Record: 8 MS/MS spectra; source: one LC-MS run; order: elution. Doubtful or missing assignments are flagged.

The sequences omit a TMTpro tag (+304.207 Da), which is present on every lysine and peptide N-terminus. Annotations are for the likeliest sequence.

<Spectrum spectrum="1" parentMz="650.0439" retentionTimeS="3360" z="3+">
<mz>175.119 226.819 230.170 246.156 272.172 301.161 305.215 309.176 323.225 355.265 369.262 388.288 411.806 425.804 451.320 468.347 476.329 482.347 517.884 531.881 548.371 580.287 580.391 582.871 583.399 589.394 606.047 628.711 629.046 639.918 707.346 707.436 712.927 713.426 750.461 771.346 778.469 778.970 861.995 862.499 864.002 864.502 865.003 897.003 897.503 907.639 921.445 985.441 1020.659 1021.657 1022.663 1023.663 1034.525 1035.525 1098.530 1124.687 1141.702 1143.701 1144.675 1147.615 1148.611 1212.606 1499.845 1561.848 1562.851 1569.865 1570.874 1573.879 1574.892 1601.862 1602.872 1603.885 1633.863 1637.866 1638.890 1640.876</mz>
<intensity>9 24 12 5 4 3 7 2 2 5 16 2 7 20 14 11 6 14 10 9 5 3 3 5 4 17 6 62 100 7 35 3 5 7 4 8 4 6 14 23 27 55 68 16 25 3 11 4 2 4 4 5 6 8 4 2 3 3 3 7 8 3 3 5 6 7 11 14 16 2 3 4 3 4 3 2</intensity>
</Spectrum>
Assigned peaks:
y1	175.119
y2	246.156
whole tag	305.215
b1^2+	369.262
b2^2+	425.804
b3^2+	482.347
b4^2+	531.881
b5-H2O^2+	580.391
b5^2+	589.394
prec-CH4SO^3+	628.711
prec-CH4SO^3+ 13C	629.046
b6^2+	639.918
y7-CH4SO	707.346
y7	771.346
b9^2+	778.469
b9^2+ 13C	778.970
y9-CH4SO	921.445
y9	985.441
y10-CH4SO	1034.525
y10	1098.530
y11-CH4SO	1147.615
y11-CH4SO 13C	1148.611
Matches:
1) KIIVDTYGGM(+15.99)AR (highly likely)
PTMs: oxidation on M10 | Matched intensity: 42%

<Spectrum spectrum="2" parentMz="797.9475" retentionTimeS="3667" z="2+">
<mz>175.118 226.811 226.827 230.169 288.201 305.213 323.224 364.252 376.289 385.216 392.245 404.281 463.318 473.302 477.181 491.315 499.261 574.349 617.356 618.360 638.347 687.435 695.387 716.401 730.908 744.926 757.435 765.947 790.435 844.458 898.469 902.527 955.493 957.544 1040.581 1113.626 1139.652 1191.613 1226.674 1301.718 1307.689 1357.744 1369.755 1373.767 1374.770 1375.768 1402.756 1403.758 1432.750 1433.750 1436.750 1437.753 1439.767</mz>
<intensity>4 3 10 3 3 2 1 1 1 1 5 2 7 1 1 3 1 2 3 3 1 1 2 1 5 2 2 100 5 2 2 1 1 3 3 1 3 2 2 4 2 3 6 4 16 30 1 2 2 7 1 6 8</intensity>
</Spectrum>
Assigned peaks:
y1	175.118
y2	288.201
whole tag	305.213
a1	364.252
y3-NH3	385.216
b1	392.245
a2	463.318
b2-H2O	473.302
b2	491.315
y4-NH3	499.261
b3-CH4SO	574.349
b3	638.347
b4-CH4SO	687.435
y6	716.401
prec-CH4SO^2+	765.947
y7	844.458
b6-CH4SO	902.527
y8	957.544
y9-CH4SO	1040.581
y10-CH4SO	1139.652
b9	1307.689
b10-H2O	1402.756
b10-NH3	1403.758
Matches:
1) SVM(+15.99)LQSLNNIR (highly likely)
PTMs: oxidation on M3 | Matched intensity: 52%

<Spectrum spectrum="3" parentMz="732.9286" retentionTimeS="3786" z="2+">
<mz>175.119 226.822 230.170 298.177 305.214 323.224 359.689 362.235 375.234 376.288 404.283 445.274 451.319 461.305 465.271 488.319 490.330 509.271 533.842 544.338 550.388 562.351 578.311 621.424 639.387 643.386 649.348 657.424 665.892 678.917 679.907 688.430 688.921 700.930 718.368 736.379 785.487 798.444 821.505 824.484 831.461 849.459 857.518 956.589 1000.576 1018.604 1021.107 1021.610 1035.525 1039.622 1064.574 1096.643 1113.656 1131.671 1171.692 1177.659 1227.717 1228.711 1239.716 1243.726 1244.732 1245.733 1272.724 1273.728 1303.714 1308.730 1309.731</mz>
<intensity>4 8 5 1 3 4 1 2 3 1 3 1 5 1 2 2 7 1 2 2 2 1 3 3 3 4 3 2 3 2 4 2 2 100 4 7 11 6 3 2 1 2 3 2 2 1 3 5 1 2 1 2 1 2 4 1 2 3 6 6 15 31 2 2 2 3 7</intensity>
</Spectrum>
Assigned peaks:
y1	175.119
whole tag	305.214
b1	362.235
b2-CH4SO	445.274
b2	509.271
b3-CH4SO	544.338
y7	643.386
b4-CH4SO	657.424
prec-CH4SO^2+	700.930
y9	857.518
y10	956.589
b9-CH4SO	1000.576
y11-CH4SO	1039.622
b9	1064.574
b10-CH4SO	1113.656
b10	1177.659
b11-H2O	1272.724
b11-H2O 13C	1273.728
Matches:
1) GM(+15.99)VLTGGGALLR (highly likely)
PTMs: oxidation on M2 | Matched intensity: 40%
Another precursor seems to contribute: SADASLADM(+15.99)NDPSLITVR, charge 3, m/z 732.71; its peaks: y3 375.234, y4 488.319, b3 578.311, b4 649.348, y6 688.430, b5 736.379, y7 785.487, b6 849.459, b8 1035.525

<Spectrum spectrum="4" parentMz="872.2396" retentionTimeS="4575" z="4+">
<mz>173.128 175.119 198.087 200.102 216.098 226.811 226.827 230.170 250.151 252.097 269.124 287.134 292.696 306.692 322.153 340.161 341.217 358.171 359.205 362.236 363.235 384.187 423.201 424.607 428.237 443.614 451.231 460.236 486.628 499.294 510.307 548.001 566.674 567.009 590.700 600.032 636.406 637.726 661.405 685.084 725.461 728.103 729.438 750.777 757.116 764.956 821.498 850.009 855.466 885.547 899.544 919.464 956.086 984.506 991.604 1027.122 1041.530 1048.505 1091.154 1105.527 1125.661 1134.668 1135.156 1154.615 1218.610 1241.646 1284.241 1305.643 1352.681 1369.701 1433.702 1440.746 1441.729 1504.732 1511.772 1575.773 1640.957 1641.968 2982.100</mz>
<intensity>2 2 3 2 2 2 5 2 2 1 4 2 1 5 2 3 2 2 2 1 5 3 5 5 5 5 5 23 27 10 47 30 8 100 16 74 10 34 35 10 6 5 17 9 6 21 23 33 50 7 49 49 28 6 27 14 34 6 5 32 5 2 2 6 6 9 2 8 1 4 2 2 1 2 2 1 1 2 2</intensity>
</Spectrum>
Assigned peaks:
y1	175.119
QS-H2O internal	198.087
AQ internal	200.102
QS internal	216.098
b2^2+	250.151
AQS-H2O internal	269.124
AQS internal	287.134
b3^2+	306.692
y2	322.153
IIN internal	341.217
AAQS internal	358.171
y3-CH4SO	359.205
b1	362.236
b4^2+	363.235
PGTQ internal	384.187
y3	423.201
b6^3+	424.607
y8-CH4SO^2+	428.237
b7^3+	443.614
y8-H2O^2+	451.231
y8^2+	460.236
b8^3+	486.628
b2	499.294
b9^3+	510.307
b10^3+	548.001
b11^3+	567.009
b12^3+	600.032
b6^2+	636.406
b13^3+	637.726
b14^3+	661.405
b15^3+	685.084
b4	725.461
b8^2+	729.438
b9^2+	764.956
b10^2+	821.498
b11^2+	850.009
y8-CH4SO	855.466
b12^2+	899.544
y8	919.464
b13^2+	956.086
y9-CH4SO	984.506
b14^2+	991.604
b15^2+	1027.122
y10-CH4SO	1041.530
y9	1048.505
b16^2+	1091.154
y10	1105.527
b17-H2O^2+	1125.661
b17^2+	1134.668
y11-CH4SO	1154.615
y11	1218.610
y12-CH4SO	1241.646
b20^2+	1284.241
y12	1305.643
y13-CH4SO	1369.701
y13	1433.702
y14-CH4SO	1440.746
y14	1504.732
y15-CH4SO	1511.772
y15	1575.773
Matches:
1) GHIINKGEAIGVIAAQSIGEPGTQLTM(+15.99)R (almost certain)
PTMs: oxidation on M27 | Matched intensity: 92%

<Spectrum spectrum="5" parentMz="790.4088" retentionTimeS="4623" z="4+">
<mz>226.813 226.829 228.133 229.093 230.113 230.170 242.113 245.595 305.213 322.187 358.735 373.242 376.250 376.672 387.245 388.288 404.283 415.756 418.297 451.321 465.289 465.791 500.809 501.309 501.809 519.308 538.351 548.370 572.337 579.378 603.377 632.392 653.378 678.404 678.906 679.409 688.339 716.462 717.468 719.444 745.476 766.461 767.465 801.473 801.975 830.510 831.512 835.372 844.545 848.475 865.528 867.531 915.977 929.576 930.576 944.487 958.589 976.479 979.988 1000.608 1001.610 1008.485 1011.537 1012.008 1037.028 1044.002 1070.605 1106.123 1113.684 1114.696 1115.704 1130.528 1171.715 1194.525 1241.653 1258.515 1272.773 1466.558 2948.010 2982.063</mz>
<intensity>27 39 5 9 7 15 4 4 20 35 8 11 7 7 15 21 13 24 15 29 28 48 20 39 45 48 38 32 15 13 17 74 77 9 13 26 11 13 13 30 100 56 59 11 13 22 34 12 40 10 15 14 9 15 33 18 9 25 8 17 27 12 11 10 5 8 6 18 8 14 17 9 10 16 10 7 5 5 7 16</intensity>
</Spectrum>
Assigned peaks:
GGGG internal	229.093
whole tag	305.213
y2	322.187
y6^2+	376.672
b1	404.283
b2	519.308
b3	632.392
y6-CH4SO	688.339
b4	745.476
y7-CH4SO	835.372
b5	844.545
b6	958.589
y16-CH4SO^2+	976.479
y16^2+	1008.485
y17-CH4SO^2+	1012.008
y17^2+	1044.002
y10-CH4SO	1194.525
y10	1258.515
Matches:
1) VDILVNNAGGGGPKPFDM(+15.99)PM(+15.99)ADFR (almost certain)
PTMs: oxidation on M18 and oxidation on M20 | Matched intensity: 27%

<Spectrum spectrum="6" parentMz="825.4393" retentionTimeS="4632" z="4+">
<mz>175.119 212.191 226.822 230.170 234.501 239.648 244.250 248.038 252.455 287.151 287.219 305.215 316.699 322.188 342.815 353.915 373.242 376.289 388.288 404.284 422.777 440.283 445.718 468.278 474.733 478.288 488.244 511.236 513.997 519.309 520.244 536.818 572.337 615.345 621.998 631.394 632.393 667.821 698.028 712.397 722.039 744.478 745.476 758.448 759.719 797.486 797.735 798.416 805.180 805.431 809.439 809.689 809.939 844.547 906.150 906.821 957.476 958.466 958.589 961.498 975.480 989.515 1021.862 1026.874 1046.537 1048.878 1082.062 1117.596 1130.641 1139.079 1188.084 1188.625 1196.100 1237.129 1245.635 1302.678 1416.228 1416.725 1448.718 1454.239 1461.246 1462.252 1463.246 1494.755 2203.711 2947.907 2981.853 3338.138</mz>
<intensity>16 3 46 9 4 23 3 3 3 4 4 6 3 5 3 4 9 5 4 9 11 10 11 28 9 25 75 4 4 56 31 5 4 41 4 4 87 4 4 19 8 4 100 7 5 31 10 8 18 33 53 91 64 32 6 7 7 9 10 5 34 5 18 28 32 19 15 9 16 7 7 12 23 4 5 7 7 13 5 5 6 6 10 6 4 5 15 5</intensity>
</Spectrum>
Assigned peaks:
y1	175.119
y3^2+	239.648
whole tag	305.215
a1	376.289
b1	404.284
ILVN internal	440.283
y7-H2O^2+	445.718
y3	478.288
y8-CH4SO^2+	488.244
y8-H2O^2+	511.236
b2	519.309
y8^2+	520.244
b3	632.393
b4	745.476
prec-CH4SO^4+	809.439
prec-CH4SO^4+ 13C	809.689
prec-CH4SO^4+ 13C2	809.939
b5	844.547
b6	958.589
y8-CH4SO	975.480
b17^2+	1130.641
Matches:
1) VDILVNNAGGGGPKPFDMPM(+15.99)ADFRR (about even)
2) VDILVNNAGGGGPKPFDM(+15.99)PMADFRR (about even)

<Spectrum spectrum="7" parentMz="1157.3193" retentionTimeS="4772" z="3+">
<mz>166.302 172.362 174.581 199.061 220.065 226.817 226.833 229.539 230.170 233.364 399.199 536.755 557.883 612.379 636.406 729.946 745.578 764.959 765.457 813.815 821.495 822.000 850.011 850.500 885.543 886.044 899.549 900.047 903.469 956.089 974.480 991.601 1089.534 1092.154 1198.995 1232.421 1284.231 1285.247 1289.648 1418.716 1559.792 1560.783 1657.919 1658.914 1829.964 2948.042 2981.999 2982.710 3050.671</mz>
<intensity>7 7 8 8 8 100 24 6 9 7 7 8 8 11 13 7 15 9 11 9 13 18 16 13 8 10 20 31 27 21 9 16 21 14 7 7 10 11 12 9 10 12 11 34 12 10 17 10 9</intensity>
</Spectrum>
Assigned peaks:
y10-NH3^2+	536.755
b3	612.379
b6^2+	636.406
b9^2+	764.959
b9^2+ 13C	765.457
b10^2+	821.495
b10^2+ 13C	822.000
b11^2+	850.011
b12^2+	899.549
b12^2+ 13C	900.047
y8	903.469
b13^2+	956.089
b14^2+	991.601
y10	1089.534
b20^2+	1284.231
y12	1289.648
y15	1559.792
y15 13C	1560.783
Matches:
1) GHIINKGEAIGVIAAQSIGEPGTQLTMR (highly likely)
PTMs: only the fixed ones | Matched intensity: 40%

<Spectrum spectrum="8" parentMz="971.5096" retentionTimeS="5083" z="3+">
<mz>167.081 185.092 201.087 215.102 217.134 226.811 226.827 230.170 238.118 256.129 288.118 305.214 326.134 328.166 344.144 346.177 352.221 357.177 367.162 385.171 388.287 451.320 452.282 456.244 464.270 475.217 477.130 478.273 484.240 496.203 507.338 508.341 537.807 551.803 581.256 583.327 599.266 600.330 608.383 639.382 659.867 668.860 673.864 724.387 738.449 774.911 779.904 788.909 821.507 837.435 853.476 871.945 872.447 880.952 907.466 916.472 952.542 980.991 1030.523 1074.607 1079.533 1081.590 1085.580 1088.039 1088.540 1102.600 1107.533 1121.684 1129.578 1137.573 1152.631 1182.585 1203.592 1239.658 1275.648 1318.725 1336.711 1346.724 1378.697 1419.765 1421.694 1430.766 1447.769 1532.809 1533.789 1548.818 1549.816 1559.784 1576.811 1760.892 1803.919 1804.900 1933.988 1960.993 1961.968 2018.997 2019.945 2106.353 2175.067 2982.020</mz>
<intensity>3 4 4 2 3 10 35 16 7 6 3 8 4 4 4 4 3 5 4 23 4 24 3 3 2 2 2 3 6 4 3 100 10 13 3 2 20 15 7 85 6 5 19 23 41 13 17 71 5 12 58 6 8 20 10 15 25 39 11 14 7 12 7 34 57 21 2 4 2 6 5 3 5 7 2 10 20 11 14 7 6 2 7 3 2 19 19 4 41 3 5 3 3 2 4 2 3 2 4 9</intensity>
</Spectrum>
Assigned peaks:
PS-H2O internal	167.081
PS internal	185.092
AE internal	201.087
VD internal	215.102
PSA-H2O internal	238.118
PSA internal	256.129
SAE internal	288.118
whole tag	305.214
EVD-H2O internal	326.134
PFT-H2O internal	328.166
EVD internal	344.144
PFT internal	346.177
EPSA internal	385.171
y1	451.320
b1	452.282
PFTE internal	475.217
b5^2+	478.273
PSAEV internal	484.240
y2	508.341
b6^2+	551.803
PSAEVD internal	599.266
b7^2+	600.330
b2	608.383
y3	639.382
y10^2+	668.860
b8^2+	673.864
b9^2+	724.387
y4	738.449
b10-H2O^2+	779.904
b10^2+	788.909
b11^2+	837.435
y5	853.476
b12-H2O^2+	871.945
b12-H2O^2+ 13C	872.447
b12^2+	880.952
b13-H2O^2+	907.466
b13^2+	916.472
y6	952.542
b14^2+	980.991
b15^2+	1030.523
a6	1074.607
b16-NH3^2+	1079.533
y7	1081.590
b6-NH3	1085.580
b16^2+	1088.039
b16^2+ 13C	1088.540
b6	1102.600
b17^2+	1137.573
y8	1152.631
y9	1239.658
a8	1318.725
y10	1336.711
b8	1346.724
a9	1419.765
b9	1447.769
a10	1548.818
a10 13C	1549.816
b10-NH3	1559.784
b10	1576.811
b12	1760.892
b16	2175.067
Matches:
1) FRPSYFPFTEPSAEVDVMGK (almost certain)
PTMs: only the fixed ones | Matched intensity: 83%

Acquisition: Enzyme used for proteolysis: trypsin. What were the spectra measured on? Orbitrap Fusion Lumos.